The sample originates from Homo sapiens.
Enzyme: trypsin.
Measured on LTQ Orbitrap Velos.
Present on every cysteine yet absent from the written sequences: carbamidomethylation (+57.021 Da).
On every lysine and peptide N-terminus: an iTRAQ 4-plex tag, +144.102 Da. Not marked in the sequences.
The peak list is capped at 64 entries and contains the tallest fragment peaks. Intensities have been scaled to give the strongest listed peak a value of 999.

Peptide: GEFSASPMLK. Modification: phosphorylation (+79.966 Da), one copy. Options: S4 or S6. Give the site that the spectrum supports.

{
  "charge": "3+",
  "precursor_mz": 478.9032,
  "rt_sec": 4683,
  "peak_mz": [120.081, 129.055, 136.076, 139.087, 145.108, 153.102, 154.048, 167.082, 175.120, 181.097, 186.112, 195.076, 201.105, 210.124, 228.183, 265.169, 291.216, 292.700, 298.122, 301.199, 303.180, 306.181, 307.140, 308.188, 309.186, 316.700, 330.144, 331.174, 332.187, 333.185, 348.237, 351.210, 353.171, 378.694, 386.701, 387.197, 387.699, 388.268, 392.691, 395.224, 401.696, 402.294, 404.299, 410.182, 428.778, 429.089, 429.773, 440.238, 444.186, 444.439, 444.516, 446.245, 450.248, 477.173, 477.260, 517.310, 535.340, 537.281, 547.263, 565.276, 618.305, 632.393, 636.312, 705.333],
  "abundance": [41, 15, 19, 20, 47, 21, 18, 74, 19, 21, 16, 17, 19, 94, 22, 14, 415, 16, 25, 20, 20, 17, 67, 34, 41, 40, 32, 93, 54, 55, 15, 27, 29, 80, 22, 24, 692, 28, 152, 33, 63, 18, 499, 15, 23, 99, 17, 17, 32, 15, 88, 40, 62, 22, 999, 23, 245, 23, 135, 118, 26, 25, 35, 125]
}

Ion evidence (b4 at 565.276 and b5 at 636.312) fits S6, not S4. It sits on S6: GEFSAS[Phospho]PMLK.

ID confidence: confident, 99%
Fragment annotation:
291.216,y1 +K
404.299,y2 +L
535.340,y3 +M
632.393,y4 +P
316.700,y4^2
331.174,b2 +GE
565.276,b4 +FS
636.312,b5 +A
308.188,y4-17^2
351.210,y5-98^2
547.263,b4-18
618.305,b5-18
705.333,b6-98
303.180,a2
450.248,a3
537.281,a4
446.245,p-98^3
120.081,immonium F
145.108,whole tag